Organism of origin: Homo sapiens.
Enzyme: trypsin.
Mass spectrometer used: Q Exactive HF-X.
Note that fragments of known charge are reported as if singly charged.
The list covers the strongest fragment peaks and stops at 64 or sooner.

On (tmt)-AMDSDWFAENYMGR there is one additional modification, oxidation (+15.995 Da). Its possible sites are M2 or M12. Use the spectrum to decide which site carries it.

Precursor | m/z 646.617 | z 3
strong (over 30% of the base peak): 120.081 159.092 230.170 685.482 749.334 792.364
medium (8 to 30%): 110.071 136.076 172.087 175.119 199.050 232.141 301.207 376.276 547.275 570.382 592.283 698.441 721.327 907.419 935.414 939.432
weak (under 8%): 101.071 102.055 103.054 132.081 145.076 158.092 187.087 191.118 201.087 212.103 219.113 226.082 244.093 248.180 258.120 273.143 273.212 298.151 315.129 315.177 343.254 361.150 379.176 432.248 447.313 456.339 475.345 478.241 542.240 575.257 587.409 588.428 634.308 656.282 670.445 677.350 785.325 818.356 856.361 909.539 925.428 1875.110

A fit to b3 at 547.275, b5 at 749.334 and b6 at 935.414 is obtained with M12 and not with M2. site: M12 | peptide: (tmt)-AMDSDWFAENYM(ox)GR.

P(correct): 99%
Peak assignments: 175.119 y1, 232.141 y2, 379.176 y3, 542.240 y4, 656.282 y5, 785.325 y6, 856.361 y7, 301.207 b1, 432.248 b2, 547.275 b3, 634.308 b4, 749.334 b5, 935.414 b6, 158.092 y1-NH3, 315.177 y3-CH4SO, 478.241 y4-CH4SO, 592.283 y5-CH4SO, 721.327 y6-CH4SO, 792.364 y7-CH4SO, 939.432 y8-CH4SO, 273.212 a1, 907.419 a6, 191.118 internal-FA-CO, 201.087 internal-AE, 219.113 internal-FA, 226.082 internal-EN-H2O, 244.093 internal-EN, 315.129 internal-AEN, 102.055 Imm-E, 120.081 Imm-F, 136.076 Imm-Y, 159.092 Imm-W, 230.170 cleaved tag